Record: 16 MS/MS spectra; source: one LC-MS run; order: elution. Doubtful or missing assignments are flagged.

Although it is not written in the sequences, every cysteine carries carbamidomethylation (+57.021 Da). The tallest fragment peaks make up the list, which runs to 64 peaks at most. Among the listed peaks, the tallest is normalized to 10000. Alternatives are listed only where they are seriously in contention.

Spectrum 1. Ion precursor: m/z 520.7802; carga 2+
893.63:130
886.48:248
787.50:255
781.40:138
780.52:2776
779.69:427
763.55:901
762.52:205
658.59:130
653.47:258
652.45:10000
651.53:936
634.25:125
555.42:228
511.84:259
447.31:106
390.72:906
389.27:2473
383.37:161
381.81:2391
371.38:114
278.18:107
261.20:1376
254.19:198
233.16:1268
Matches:
1. FLQPGDEVK[Label:13C(6)15N(2)], 99%
Calculated mass: 1039.5430 Da; Bond coverage: 6 of 8
Assigned peaks:
ion	m/z
y3	383.37
y5	555.42
y6	652.45
y7	780.52
y7^2+	390.72
b2	261.20
b3	389.27
b7	787.50
b8	886.48
y7-H2O	762.52
y7-NH3	763.55
y7-H2O^2+	381.81
a2	233.16
prec-H2O^2+	511.84
y6 isotope	653.47
y7 isotope	781.40

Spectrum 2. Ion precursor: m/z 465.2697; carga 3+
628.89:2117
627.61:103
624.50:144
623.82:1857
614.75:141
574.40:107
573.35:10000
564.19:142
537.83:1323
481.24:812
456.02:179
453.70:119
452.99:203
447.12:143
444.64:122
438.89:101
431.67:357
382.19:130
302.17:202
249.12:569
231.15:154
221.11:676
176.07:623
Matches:
1. FTALVVVGDK[Label:13C(6)15N(2)]NGR[Label:13C(6)15N(4)], 99%
Calculated mass: 1392.7844 Da; Bond coverage: 5 of 12
Assigned peaks:
ion	m/z
y8^2+	431.67
y9^2+	481.24
y10^2+	537.83
y11^2+	573.35
y12^2+	623.82
b2	249.12
b3-H2O	302.17
a2	221.11

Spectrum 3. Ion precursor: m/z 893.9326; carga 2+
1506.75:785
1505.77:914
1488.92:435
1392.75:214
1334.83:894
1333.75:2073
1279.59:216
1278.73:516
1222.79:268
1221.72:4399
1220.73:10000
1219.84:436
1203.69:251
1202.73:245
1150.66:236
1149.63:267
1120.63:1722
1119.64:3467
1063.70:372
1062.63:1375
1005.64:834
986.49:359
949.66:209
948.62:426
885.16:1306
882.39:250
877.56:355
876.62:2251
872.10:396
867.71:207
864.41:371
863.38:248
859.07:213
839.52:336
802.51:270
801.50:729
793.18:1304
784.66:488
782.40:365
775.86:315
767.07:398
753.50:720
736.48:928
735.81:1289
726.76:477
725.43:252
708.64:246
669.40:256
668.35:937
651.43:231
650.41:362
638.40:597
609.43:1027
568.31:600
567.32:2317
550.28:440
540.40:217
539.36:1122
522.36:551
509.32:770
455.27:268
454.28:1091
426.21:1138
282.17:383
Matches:
1. AMNHITGGGFYENIPR[Label:13C(6)15N(4)], 99%
Calculated mass: 1785.8496 Da; Bond coverage: 12 of 15
Assigned peaks:
ion	m/z
y2	282.17
y4	509.32
y5	638.40
y6	801.50
y7	948.62
y8	1005.64
y9	1062.63
y10	1119.64
y11	1220.73
y12	1333.75
y13^2+	735.81
b4	454.28
b5	567.32
b6	668.35
b7	725.43
b8	782.40
b9	839.52
b10	986.49
b11	1149.63
b12	1278.73
b13	1392.75
b14	1505.77
y11-H2O	1202.73
y11-NH3	1203.69
b5-NH3	550.28
b6-H2O	650.41
a4	426.21
a5	539.36
y14^2+ or b15-H2O^2+	793.18
prec-H2O^2+	885.16
b4 isotope	455.27
b5 isotope	568.31
b6 isotope	669.40
y6 isotope	802.51
y7 isotope	949.66
y9 isotope	1063.70
y10 isotope	1120.63
b11 isotope	1150.66
y11 isotope	1221.72
b12 isotope	1279.59
y12 isotope	1334.83
b14 isotope	1506.75

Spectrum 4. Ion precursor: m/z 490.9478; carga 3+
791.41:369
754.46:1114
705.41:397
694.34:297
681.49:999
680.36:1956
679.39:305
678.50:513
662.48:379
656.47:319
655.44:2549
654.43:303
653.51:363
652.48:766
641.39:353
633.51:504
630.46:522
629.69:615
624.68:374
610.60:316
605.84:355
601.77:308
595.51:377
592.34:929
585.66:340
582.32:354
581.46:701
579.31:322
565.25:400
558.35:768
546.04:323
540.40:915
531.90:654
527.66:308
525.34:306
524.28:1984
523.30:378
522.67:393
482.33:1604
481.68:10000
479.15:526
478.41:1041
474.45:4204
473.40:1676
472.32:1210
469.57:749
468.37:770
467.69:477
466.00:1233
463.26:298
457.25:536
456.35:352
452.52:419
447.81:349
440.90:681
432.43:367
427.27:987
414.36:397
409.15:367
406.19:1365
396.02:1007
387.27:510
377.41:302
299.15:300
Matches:
1. R[Label:13C(6)15N(4)]IEDGVK[Label:13C(6)15N(2)]DILER[Label:13C(6)15N(4)], 99%
Calculated mass: 1469.8196 Da; Bond coverage: 5 of 11
Assigned peaks:
ion	m/z
y3	427.27
y4	540.40
y5	655.44
y8^2+	474.45
b4	524.28
b6	680.36
b4 isotope	525.34
y5 isotope	656.47
b6 isotope	681.49

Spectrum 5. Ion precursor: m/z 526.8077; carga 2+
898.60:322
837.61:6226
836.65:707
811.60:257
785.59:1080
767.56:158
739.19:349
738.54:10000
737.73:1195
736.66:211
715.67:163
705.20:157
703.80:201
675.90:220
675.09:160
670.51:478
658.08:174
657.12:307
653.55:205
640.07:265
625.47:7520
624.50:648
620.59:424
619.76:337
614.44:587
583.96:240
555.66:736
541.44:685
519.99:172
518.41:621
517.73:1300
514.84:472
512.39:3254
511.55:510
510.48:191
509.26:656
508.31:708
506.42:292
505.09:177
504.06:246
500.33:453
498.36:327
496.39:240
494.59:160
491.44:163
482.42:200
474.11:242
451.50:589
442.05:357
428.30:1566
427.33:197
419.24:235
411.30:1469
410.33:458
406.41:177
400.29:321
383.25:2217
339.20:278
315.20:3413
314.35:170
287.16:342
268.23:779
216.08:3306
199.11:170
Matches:
1. TNVLIEDLK[Label:13C(6)15N(2)], 99%
Calculated mass: 1051.6005 Da; Bond coverage: 7 of 8
Assigned peaks:
ion	m/z
y2	268.23
y3	383.25
y4	512.39
y5	625.47
y6	738.54
y7	837.61
b2	216.08
b3	315.20
b4	428.30
b5	541.44
b6	670.51
b7	785.59
b8	898.60
b4-H2O	410.33
b4-NH3	411.30
a3	287.16
a4	400.29
prec-H2O^2+	517.73

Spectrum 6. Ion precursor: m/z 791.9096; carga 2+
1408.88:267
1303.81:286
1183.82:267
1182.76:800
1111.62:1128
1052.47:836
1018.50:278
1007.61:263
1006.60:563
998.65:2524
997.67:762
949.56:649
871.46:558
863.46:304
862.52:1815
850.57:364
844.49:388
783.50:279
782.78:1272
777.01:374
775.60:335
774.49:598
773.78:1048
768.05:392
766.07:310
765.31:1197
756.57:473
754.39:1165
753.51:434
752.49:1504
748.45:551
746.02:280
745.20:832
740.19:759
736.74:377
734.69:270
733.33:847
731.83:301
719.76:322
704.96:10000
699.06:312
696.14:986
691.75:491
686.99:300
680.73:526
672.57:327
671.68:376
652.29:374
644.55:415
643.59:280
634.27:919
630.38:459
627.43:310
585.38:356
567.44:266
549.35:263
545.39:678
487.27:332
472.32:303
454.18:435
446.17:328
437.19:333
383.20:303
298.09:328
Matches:
1. SSPEAIK[Label:13C(6)15N(2)]EVFNMSK[Label:13C(6)15N(2)], 99%
Calculated mass: 1581.8043 Da; Bond coverage: 8 of 13
Assigned peaks:
ion	m/z
y4	487.27
y5	634.27
y6	733.33
y7	862.52
y8	998.65
y9	1111.62
y12	1408.88
y12^2+	704.96
y13^2+	748.45
b5	472.32
b6	585.38
b8	850.57
b9	949.56
y7-H2O	844.49
y12-H2O^2+	696.14
b4-H2O	383.20
b5-H2O	454.18
b6-H2O	567.44
prec-H2O^2+	782.78
y7 isotope	863.46

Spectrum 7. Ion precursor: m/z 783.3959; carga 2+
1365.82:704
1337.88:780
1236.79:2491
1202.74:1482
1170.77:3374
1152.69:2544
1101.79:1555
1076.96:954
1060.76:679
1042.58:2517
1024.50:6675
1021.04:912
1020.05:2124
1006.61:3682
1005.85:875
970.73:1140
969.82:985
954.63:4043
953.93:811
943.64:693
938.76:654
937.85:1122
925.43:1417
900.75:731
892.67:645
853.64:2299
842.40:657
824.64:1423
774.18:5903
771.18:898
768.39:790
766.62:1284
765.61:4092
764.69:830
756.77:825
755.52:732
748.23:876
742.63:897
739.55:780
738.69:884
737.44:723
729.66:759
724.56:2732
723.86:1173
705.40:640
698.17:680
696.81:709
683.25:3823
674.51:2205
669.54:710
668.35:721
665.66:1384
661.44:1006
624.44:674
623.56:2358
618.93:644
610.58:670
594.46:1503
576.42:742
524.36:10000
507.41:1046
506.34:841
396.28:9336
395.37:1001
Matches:
1. SIYTFTETVQPNR[Label:13C(6)15N(4)], 99%
Calculated mass: 1564.7761 Da; Bond coverage: 9 of 12
Assigned peaks:
ion	m/z
y3	396.28
y4	524.36
y5	623.56
y6	724.56
y7	853.64
y8	954.63
y9	1101.79
y10	1202.74
y11	1365.82
y11^2+	683.25
b7	842.40
b8	943.64
b9	1042.58
b10	1170.77
y4-H2O	506.34
y4-NH3	507.41
b5-H2O	594.46
b7-H2O	824.64
b8-H2O	925.43
b9-H2O	1024.50
b10-H2O	1152.69
prec-H2O^2+	774.18
y5 isotope	624.44

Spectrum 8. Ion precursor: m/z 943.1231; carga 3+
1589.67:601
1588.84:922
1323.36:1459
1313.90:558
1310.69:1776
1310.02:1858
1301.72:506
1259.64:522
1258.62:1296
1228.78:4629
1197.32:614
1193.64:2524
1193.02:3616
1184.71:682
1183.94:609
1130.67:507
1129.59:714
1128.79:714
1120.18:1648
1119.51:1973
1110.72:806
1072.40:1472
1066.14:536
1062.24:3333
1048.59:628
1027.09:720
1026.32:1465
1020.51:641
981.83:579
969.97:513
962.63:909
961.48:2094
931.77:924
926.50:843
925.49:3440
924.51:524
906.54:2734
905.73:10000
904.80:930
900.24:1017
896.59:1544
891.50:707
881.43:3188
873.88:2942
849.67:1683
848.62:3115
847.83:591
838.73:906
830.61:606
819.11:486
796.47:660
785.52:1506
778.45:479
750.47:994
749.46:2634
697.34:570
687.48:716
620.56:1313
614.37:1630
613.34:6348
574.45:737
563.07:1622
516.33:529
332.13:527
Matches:
1. GEETNR[Label:13C(6)15N(4)]VEGFESGADDYIVK[Label:13C(6)15N(2)]PFSPR[Label:13C(6)15N(4)], 99%
Calculated mass: 2826.3455 Da; Bond coverage: 13 of 24
Assigned peaks:
ion	m/z
y4	516.33
y5	613.34
y6	749.46
y7	848.62
y8	961.48
y9^2+	563.07
y10^2+	620.56
y14^2+	785.52
y19^2+	1066.14
y23^3+	881.43
b6	697.34
b7	796.47
b8	925.49
b10	1129.59
b11	1258.62
b15	1588.84
y7-H2O	830.61
y21-H2O^2+	1197.32
b7-H2O	778.45
y5 isotope	614.37
y6 isotope	750.47
y7 isotope	849.67
b8 isotope	926.50
y8 isotope	962.63
b10 isotope	1130.67
b11 isotope	1259.64
b15 isotope	1589.67

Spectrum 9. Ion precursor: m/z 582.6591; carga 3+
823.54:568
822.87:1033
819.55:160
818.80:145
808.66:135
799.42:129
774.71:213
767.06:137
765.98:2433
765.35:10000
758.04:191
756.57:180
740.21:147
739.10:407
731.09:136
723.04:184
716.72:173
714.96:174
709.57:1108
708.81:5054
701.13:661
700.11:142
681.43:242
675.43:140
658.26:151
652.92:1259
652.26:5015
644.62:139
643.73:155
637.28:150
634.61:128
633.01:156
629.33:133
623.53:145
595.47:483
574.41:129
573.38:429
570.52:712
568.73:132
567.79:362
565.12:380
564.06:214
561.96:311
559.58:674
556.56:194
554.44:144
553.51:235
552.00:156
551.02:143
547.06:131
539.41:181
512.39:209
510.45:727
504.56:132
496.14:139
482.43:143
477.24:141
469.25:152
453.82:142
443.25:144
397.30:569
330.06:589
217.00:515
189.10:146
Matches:
1. TDLINAVAEQADLTK[Label:13C(6)15N(2)]K[Label:13C(6)15N(2)], 99%
Calculated mass: 1744.9542 Da; Bond coverage: 7 of 15
Assigned peaks:
ion	m/z
y9^2+	510.45
y11^2+	595.47
y12^2+	652.26
y13^2+	708.81
y14^2+	765.35
y15^2+	822.87
b2	217.00
b3	330.06
b11^2+	564.06

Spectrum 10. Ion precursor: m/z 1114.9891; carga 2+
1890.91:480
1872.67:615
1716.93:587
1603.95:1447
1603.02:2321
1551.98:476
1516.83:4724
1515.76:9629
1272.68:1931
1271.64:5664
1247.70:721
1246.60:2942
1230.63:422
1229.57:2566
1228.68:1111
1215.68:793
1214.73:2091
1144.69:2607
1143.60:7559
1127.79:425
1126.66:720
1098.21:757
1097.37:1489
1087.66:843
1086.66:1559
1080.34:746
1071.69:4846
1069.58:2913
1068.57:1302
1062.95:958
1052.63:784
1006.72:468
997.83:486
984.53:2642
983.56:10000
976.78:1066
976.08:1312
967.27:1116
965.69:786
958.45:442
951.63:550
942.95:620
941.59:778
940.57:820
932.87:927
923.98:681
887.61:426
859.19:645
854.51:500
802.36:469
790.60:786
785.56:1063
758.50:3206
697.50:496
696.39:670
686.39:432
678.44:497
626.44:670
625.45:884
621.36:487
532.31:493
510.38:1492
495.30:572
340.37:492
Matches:
1. MFSFNSPFGACPTCDGLGQK[Label:13C(6)15N(2)], 99%
Calculated mass: 2227.9580 Da; Bond coverage: 12 of 19
Assigned peaks:
ion	m/z
y3	340.37
y5	510.38
y6	625.45
y7	785.56
y9	983.56
y10	1143.60
y11	1214.73
y12	1271.64
y14	1515.76
y14^2+	758.50
y16	1716.93
y16^2+	859.19
y17^2+	932.87
y18^2+	976.08
b8	958.45
b10	1086.66
b11	1246.60
y9-H2O	965.69
y10-NH3	1126.66
y18-H2O^2+	967.27
b4-H2O	495.30
b6-H2O	696.39
b8-H2O	940.57
b10-H2O	1068.57
b10-NH3	1069.58
b11-H2O	1228.68
b11-NH3	1229.57
a6	686.39
y9 isotope	984.53
b10 isotope	1087.66
y10-NH3 isotope	1127.79
y10 isotope	1144.69
y11 isotope	1215.68
b11-NH3 isotope	1230.63
b11 isotope	1247.70
y12 isotope	1272.68
y14 isotope	1516.83

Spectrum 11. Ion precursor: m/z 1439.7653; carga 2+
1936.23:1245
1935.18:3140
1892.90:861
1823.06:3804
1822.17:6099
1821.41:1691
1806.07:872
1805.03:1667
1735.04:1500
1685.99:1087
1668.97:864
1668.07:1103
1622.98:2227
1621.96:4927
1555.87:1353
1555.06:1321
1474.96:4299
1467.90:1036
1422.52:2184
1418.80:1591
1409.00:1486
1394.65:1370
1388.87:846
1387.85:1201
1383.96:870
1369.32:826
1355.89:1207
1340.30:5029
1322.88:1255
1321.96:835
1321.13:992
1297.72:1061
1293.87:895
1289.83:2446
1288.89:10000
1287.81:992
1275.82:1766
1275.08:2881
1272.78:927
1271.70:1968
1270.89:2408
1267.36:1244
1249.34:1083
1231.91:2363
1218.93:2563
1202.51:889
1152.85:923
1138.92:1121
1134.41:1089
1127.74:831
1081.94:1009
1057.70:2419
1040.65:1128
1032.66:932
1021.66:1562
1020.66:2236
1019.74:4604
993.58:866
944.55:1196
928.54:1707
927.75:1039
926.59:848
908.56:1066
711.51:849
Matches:
1. ISELCNVQISIFSVGPDR[Label:13C(6)15N(4)]EQTNLLK[Label:13C(6)15N(2)], 99%
Calculated mass: 2877.5025 Da; Bond coverage: 11 of 24
Assigned peaks:
ion	m/z
y8	1019.74
y10	1231.91
y11	1288.89
y13	1474.96
y14	1621.96
y15	1735.04
y16	1822.17
y17	1935.18
y19^2+	1081.94
y20^2+	1138.92
y21^2+	1218.93
b8	944.55
b9	1057.70
b8-H2O	926.59
b9-NH3	1040.65
b10-NH3	1127.74
y12 or b12-NH3	1387.85
y8 isotope	1020.66
y11 isotope	1289.83
y14 isotope	1622.98
y16 isotope	1823.06
y17 isotope	1936.23

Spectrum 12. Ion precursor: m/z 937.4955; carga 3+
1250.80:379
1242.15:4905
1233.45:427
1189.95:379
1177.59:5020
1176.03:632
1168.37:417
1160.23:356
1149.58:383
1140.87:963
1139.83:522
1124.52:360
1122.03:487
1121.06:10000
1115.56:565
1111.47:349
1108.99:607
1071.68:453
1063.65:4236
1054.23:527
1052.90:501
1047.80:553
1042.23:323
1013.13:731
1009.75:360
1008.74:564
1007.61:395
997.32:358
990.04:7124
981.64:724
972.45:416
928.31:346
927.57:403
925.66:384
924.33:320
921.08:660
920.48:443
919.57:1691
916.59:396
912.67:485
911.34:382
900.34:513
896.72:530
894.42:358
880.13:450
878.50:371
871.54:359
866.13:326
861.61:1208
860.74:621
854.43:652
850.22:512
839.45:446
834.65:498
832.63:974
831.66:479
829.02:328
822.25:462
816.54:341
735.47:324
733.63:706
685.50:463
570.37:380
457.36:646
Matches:
1. DLVELDFPGYAIGGLSVGEPK[Label:13C(6)15N(2)]PVMYK[Label:13C(6)15N(2)], 90%
Calculated mass: 2809.4583 Da; Bond coverage: 9 of 25
Assigned peaks:
ion	m/z
y7	878.50
y8	1007.61
y11	1250.80
y19^2+	990.04
y20^2+	1063.65
y21^2+	1121.06
y22^2+	1177.59
y23^2+	1242.15
b4	457.36
b5	570.37
b7	832.63
b10	1149.58
y24^3+ or y7-NH3	861.61

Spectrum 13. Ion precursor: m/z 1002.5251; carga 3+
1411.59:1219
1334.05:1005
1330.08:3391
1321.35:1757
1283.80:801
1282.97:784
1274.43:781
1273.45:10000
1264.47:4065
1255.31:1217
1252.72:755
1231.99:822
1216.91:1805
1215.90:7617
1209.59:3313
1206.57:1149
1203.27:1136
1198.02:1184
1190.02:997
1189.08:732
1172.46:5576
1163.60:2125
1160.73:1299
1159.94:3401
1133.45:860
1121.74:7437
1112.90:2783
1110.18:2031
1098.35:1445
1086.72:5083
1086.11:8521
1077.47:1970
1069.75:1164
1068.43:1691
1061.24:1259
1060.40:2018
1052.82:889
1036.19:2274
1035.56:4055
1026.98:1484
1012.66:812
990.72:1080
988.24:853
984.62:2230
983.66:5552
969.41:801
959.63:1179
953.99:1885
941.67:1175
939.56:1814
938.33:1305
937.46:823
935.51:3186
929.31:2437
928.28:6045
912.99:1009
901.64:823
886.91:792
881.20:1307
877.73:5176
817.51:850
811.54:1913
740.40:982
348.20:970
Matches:
1. LAYLDSTATSQTPVQVLNVLEDYYK[Label:13C(6)15N(2)]R[Label:13C(6)15N(4)], 90%
Calculated mass: 3004.5512 Da; Bond coverage: 9 of 25
Assigned peaks:
ion	m/z
y14^2+	877.73
y15^2+	928.28
y17^2+	1035.56
y18^2+	1086.11
y19^2+	1121.74
y20^2+	1172.46
y21^2+	1215.90
y22^2+	1273.45
y23^2+	1330.08
y23^3+	886.91
b3	348.20
b11-H2O	1133.45
y24^2+ or b25^2+	1411.59

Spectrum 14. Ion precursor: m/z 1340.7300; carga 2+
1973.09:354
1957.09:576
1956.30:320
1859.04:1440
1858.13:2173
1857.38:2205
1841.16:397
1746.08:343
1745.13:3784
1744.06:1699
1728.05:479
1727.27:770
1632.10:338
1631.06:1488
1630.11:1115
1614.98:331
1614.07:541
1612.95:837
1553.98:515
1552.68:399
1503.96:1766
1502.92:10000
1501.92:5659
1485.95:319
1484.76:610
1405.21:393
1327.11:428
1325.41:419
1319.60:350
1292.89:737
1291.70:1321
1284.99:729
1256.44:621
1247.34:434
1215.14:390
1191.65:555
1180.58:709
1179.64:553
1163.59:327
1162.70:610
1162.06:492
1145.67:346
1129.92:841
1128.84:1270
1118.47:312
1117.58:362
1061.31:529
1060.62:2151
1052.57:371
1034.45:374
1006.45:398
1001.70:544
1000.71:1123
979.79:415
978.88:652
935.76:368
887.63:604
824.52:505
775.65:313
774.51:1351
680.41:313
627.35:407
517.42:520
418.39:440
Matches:
1. IGEFDYVLNQPLYQLIEQVK[Label:13C(6)15N(2)]PR[Label:13C(6)15N(4)], 99%
Calculated mass: 2679.4391 Da; Bond coverage: 12 of 21
Assigned peaks:
ion	m/z
y3	418.39
y4	517.42
y6	774.51
y7	887.63
y8	1000.71
y9	1128.84
y10	1291.70
y12	1501.92
y13	1630.11
y14	1744.06
y15	1857.38
y16	1956.30
y16^2+	978.88
b7	824.52
b10	1179.64
b13	1552.68
y5-H2O	627.35
y13-NH3	1612.95
b9-NH3	1034.45
b10-NH3	1162.70
y6 isotope	775.65
y8 isotope	1001.70
y9 isotope	1129.92
b10-NH3 isotope	1163.59
y10 isotope	1292.89
y13-NH3 isotope	1614.07

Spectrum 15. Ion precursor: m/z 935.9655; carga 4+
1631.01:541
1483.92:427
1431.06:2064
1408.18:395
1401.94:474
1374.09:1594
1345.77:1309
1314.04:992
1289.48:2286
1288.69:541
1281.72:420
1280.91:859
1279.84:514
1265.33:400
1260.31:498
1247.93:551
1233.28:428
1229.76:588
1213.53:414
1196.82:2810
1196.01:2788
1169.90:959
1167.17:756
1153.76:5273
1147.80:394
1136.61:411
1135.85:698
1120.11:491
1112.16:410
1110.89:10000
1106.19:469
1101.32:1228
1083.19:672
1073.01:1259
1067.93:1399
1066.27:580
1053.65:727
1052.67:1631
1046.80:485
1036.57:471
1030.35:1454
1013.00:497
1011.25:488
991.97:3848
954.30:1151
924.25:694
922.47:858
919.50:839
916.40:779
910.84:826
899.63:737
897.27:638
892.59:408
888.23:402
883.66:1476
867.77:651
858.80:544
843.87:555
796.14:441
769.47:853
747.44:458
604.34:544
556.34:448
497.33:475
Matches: not identified

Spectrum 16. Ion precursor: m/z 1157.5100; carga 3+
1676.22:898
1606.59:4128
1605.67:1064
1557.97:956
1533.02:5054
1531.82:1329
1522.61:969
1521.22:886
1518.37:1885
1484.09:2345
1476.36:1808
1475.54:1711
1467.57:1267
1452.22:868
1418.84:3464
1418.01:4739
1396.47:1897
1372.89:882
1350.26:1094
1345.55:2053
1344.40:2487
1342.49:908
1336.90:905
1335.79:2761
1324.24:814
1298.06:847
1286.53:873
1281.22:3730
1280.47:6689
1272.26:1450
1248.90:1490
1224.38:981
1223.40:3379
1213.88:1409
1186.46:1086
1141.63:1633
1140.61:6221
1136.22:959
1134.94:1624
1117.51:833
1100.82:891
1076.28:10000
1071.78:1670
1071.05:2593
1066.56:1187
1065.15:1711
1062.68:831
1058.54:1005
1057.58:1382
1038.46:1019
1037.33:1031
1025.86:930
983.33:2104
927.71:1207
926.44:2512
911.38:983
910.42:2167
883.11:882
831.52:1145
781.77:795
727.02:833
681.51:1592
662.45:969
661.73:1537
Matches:
1. MEFNDFQNFFGELSNQAEK[Label:13C(6)15N(2)]EFGGDSDFFR[Label:13C(6)15N(4)], 99%
Calculated mass: 3469.4953 Da; Bond coverage: 15 of 28
Assigned peaks:
ion	m/z
y5	681.51
y8	910.42
y9	1057.58
y10	1186.46
y13	1522.61
y15^2+	883.11
y16^2+	926.44
y17^2+	983.33
y19^2+	1076.28
y21^2+	1223.40
y22^2+	1280.47
y23^2+	1344.40
y24^2+	1418.01
y25^2+	1475.54
y27^2+	1605.67
y27^3+	1071.05
b21^2+	1281.22
y20-H2O^2+	1140.61
y8 isotope	911.38
y9 isotope	1058.54

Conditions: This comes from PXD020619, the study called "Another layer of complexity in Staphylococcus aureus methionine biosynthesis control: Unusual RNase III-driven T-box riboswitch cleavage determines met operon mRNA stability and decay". Origin (species): Staphylococcus aureus subsp. aureus str. Newman. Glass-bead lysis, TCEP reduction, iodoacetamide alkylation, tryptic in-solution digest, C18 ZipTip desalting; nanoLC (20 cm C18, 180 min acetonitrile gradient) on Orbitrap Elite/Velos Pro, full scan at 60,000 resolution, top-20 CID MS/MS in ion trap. The proteins had been digested by trypsin. Method used for fragmentation: CID. Expect fragment mass errors of up to 0.5 m/z.